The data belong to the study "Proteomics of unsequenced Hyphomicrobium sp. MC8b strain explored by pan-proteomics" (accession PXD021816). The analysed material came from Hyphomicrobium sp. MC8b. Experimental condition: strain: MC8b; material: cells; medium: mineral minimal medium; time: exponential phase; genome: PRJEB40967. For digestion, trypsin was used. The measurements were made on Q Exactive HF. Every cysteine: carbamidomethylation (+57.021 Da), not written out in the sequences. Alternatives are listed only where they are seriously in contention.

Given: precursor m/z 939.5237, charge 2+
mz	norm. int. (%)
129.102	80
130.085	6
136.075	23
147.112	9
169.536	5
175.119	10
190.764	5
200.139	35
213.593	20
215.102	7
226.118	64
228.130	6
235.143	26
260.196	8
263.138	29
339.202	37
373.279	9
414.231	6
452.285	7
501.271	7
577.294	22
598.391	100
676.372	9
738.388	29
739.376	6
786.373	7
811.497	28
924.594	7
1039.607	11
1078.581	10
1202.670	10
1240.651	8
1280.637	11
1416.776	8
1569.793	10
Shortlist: {"YVAKDVYDIGGVPQILK": "almost certain"}
Mods: none
Elemental formula: C88H140N20O25
Monoisotopic mass: 1877.0299 Da
Error: +1.6 ppm
Backbone bonds with an ion: 11 of 16
Source protein: Dihydroxy-acid dehydratase (ilvD, N0B241)
Neutral mass: 1877.033 Da
Specificity: one end was not made by the enzyme
Order taken from the database: Y1-V2, A3-K4, G10-V12, P13-Q14
Fragment assignments:
y1-H2O: 129.102
y1-NH3: 130.085
imm. Y: 136.075
y1: 147.112
internal AK: 200.139
internal DV: 215.102
internal PQ: 226.118
a2: 235.143
y2: 260.196
b2: 263.138
internal PQI: 339.202
y3: 373.279
internal VAKD: 414.231
internal PQIL: 452.285
b5: 577.294
y5: 598.391
b6: 676.372
y8: 811.497
y9: 924.594
y10: 1039.607
y11: 1202.670
b12: 1280.637
y13: 1416.776